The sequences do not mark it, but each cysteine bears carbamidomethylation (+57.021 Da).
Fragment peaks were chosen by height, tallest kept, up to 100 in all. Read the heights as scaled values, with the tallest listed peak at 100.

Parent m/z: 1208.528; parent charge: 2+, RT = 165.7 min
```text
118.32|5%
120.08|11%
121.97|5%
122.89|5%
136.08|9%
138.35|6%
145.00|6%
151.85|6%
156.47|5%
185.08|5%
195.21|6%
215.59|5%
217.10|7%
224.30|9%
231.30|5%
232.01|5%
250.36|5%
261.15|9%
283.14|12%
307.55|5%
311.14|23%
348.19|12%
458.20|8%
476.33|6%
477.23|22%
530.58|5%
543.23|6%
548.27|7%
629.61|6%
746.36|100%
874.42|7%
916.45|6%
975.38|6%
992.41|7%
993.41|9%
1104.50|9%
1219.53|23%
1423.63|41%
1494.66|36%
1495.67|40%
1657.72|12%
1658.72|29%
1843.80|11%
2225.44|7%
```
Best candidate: FYFNGEYAGFDETQPTAESGGK selected as M+1 (confidence 0.90)
PTMs: none
Annotation: {"y3 +GGK": 261.15, "y4 +S": 348.19, "y5 +E": 477.23, "y6 +A": 548.27, "y8 +PT": 746.36, "y9 +Q": 874.42, "y11 +ET": 1104.50, "y12 +D": 1219.53, "y14 +GF": 1423.63, "y15 +A": 1494.66, "y16 +Y": 1657.72, "y18 +GE": 1843.80, "b2 +FY": 311.14, "b3 +F": 458.20, "b8": 992.41, "b8-NH3": 975.38, "a2": 283.14, "F immonium": 120.08, "Y immonium": 136.08, "b8 13C": 993.41, "y15 13C": 1495.67, "y16 13C": 1658.72}

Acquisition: Biological source: Homo sapiens. Sample details: material: cells; strain: 143B.TK- and its rho0 derivative (mixed); method: SILAC labelling, Q Exactive; silac mix: rho0 cells versus parental 143B.TK- cells; fraction: pH 5. Cleavage enzyme: trypsin. The data were collected using HCD fragmentation.